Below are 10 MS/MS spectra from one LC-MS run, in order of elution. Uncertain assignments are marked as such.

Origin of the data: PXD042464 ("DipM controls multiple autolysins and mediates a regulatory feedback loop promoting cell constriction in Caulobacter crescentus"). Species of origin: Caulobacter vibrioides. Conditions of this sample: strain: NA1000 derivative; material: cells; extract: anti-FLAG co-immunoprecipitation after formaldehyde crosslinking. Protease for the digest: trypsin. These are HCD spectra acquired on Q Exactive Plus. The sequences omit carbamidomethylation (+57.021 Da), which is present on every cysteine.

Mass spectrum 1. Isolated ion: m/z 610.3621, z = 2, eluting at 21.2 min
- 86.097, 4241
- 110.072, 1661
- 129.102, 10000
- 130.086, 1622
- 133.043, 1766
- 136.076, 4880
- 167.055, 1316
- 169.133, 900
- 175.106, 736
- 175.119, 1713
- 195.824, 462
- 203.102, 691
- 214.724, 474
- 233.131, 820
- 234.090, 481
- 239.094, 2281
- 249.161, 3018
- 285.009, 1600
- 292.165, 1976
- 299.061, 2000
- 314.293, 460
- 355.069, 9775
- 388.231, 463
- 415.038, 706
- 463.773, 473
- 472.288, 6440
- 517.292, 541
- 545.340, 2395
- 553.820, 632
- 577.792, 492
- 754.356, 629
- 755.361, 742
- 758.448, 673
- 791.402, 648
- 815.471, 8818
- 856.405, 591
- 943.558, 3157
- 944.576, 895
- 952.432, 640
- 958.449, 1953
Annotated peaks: 175.119 y1 +R, 545.340 y5, 758.448 y7 +NV, 815.471 y8 +G, 472.288 y9++ +K, 553.820 y10++ +Y, 463.773 y9-NH3++, 249.161 a2, 292.165 internal YK, 86.097 imm. L/I, 136.076 imm. Y
Match: LYKGNVTVIGR (confident)
Modified residues: none
Monoisotopic mass: 1218.7085 Da
Intensity explained: 42%
Bonds covered: 6 of 10
Protein: Argininosuccinate synthase (argG, B8GXL9)

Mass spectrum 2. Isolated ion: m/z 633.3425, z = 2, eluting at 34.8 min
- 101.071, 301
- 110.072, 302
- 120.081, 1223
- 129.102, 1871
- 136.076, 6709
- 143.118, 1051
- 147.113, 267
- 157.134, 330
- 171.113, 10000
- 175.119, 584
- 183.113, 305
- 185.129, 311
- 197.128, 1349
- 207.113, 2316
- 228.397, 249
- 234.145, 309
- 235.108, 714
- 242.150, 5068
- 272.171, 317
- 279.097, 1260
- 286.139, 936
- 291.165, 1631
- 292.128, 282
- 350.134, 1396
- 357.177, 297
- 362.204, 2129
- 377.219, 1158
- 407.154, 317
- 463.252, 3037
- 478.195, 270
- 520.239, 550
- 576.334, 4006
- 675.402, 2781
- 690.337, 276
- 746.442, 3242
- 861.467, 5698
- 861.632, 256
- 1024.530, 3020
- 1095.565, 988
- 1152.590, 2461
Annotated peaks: 147.113 y1 +K, 234.145 y2 +S, 291.165 y3 +G, 362.204 y4 +A, 463.252 y5 +T, 576.334 y6 +L, 675.402 y7 +V, 746.442 y8 +A, 861.467 y9 +D, 1024.530 y10 +Y, 1095.565 y11 +A, 1152.590 y12 +G, 171.113 b2 +LG, 242.150 b3 +A, 520.239 b5 +YD, 129.102 y1-H2O, 143.118 a2, 207.113 internal AY-CO, 235.108 internal AY, 279.097 internal YD, 286.139 internal DAV, 292.128 internal GAY, 350.134 internal AYD, 407.154 internal GAYD, 136.076 imm. Y
Match: LGAYDAVLTAGSK (confident)
Modified residues: none
Monoisotopic mass: 1264.6663 Da
Intensity explained: 89%
Bonds covered: 12 of 12
Protein: CTP synthase (pyrG, B8GW64)

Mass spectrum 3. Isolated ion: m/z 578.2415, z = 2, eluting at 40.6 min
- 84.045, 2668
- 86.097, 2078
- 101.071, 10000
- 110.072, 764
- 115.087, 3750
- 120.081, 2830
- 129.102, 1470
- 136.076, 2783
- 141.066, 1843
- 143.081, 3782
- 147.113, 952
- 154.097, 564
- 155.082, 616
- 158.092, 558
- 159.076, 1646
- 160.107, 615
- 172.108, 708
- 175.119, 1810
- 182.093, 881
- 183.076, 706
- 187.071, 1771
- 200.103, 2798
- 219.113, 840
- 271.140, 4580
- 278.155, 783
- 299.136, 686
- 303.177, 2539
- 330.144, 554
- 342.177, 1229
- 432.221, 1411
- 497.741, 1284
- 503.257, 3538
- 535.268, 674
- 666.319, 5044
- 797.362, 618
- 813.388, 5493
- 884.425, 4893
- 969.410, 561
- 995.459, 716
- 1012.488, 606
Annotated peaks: 147.113 y1 +K, 278.155 y2 +M, 535.268 y4 +AW, 797.362 y6 +FD, 969.410 y8 +GD, 187.071 b2 +AD, 129.102 y1-H2O, 159.076 a2, 120.081 imm. F
Match: ADGDFDAWMK (probable)
Modified residues: none
Monoisotopic mass: 1154.4703 Da
Intensity explained: 14%
Bonds covered: 5 of 9
Protein: Carbamoyl phosphate synthase small chain (carA, Q9A4J7)

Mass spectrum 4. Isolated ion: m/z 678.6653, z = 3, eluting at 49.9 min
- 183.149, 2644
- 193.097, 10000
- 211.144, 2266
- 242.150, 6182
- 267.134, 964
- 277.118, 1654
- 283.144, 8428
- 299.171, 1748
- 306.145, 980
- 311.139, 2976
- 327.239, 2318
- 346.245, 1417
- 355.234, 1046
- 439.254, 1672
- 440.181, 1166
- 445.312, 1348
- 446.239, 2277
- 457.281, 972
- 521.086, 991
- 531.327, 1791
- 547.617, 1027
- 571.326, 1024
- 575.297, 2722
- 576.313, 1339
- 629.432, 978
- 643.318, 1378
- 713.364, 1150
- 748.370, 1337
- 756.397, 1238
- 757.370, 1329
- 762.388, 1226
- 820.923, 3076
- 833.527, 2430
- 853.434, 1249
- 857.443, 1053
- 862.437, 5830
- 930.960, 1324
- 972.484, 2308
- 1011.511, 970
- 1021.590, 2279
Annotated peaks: 346.245 y3 +AKK, 445.312 y4 +V, 629.432 y6 +AL, 833.527 y8 +GF, 1021.590 y10 +GM, 748.370 y14++, 862.437 y16++ +EV, 311.139 b2 +YF, 440.181 b3 +E, 853.434 y16-H2O++, 283.144 a2, 355.234 internal ALVA
Match: YFEVACNEGMGFALVAKK (probable)
Modified residues: only the fixed ones
Monoisotopic mass: 2032.9751 Da
Intensity explained: 35%
Bonds covered: 8 of 17
Protein: Uncharacterized protein (CCNA_00398, A0A0H3C6R0)

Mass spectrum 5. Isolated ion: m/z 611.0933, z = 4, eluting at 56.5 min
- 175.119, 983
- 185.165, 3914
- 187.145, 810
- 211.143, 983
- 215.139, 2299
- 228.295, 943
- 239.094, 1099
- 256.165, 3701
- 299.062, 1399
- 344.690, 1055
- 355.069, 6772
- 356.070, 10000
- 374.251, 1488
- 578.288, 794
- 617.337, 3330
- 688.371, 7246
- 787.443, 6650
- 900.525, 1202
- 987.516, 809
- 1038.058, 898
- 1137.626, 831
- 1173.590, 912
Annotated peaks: 175.119 y1 +R, 374.251 y3 +AK, 617.337 y5 +QD, 688.371 y6 +A, 344.690 y6++, 787.443 y7 +V, 900.525 y8 +I, 256.165 b3 +GVV, 187.145 internal IT-CO, 211.143 internal PL, 215.139 internal IT
Match: GVVITDVRPLADGFTIVAQDAKR (probable)
Modified residues: none
Monoisotopic mass: 2440.3438 Da
Intensity explained: 51%
Bonds covered: 7 of 22
Protein: Outer-membrane lipoproteins carrier protein (CCNA_03820, A0A0H3CEG1)

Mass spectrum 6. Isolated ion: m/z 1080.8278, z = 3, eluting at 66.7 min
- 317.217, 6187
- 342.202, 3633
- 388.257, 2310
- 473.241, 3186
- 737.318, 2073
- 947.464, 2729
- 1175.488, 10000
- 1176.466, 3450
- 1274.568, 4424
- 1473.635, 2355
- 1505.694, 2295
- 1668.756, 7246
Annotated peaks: 317.217 y3 +KLG, 388.257 y4 +A, 947.464 y9, 1505.694 y14, 1668.756 y15 +Y, 342.202 b3 +LLD, 473.241 b4 +M, 1175.488 b10, 1473.635 b13 +VQA
Match: LLDMLDEDDDVQAVYSNEDISDEDLAKLG (probable)
Modified residues: none
Monoisotopic mass: 3239.4551 Da
Intensity explained: 80%
Bonds covered: 9 of 28
Protein: Probable transcriptional regulatory protein CCNA_03352 (CCNA_03352, B8H462)

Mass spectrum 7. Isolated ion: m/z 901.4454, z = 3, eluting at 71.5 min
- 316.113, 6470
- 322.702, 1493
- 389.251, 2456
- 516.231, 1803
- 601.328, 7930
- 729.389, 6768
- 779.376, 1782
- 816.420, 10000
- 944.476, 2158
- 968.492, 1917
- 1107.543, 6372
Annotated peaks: 389.251 y3 +TLR, 601.328 y5 +PD, 729.389 y7 +GA, 816.420 y8 +S, 944.476 y9 +Q, 1107.543 y10 +Y, 316.113 b3 +AED, 516.231 b5 +VT
Match: AEDVTPALLAWDAEIYQSGAPDTLR (probable)
Modified residues: none
Monoisotopic mass: 2701.3235 Da
Intensity explained: 89%
Bonds covered: 8 of 24
Protein: Cytokinin riboside 5'-monophosphate phosphoribohydrolase (CCNA_01372, A0A0H3C6D2)

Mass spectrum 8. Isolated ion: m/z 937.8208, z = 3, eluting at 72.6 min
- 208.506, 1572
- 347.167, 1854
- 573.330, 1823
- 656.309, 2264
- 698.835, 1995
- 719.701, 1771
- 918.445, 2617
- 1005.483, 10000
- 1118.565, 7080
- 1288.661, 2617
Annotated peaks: 347.167 y3 +GDR, 573.330 y5 +IL, 918.445 y8 +ETD, 1005.483 y9 +S, 1118.565 y10 +I, 1288.661 y12 +AV
Match: VVLPLDHGFETDSLAVISETDILGDR (possible)

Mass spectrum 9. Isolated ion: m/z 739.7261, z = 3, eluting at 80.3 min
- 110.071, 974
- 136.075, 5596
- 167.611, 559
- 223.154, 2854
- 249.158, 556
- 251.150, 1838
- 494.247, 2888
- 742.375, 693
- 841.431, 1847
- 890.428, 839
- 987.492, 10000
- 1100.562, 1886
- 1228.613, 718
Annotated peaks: 890.428 y8, 987.492 y9 +P, 494.247 y9++, 1100.562 y10 +L, 742.375 b8, 841.431 b9 +V, 136.075 imm. Y
Match: QAGADSVLVYILPPSLAEMSR (probable)
Modified residues: none
Monoisotopic mass: 2216.1511 Da
Intensity explained: 76%
Bonds covered: 5 of 20
Protein: Guanylate kinase (gmk, Q9A7N9)

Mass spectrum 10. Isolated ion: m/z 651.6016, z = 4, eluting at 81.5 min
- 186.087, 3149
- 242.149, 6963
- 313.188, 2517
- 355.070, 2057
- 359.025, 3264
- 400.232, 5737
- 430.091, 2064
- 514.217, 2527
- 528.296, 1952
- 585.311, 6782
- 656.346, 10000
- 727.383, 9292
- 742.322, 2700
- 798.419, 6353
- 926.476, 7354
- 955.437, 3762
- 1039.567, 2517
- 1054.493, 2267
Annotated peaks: 400.232 y4, 528.296 y5 +Q, 585.311 y6 +G, 656.346 y7 +A, 727.383 y8 +A, 798.419 y9 +A, 926.476 y10 +Q, 1039.567 y11 +L, 242.149 b3 +AGI, 313.188 b4 +A, 955.437 b10, 1054.493 b11 +V, 186.087 internal GQ, 514.217 internal PSDVD
Match: AGIAPSDVDEVILGQVLQAAAGQGPAR (probable)
Modified residues: none
Monoisotopic mass: 2602.3715 Da
Intensity explained: 88%
Bonds covered: 12 of 26
Protein: Acetyl-CoA acetyltransferase (CCNA_00544, A0A0H3C5Q0)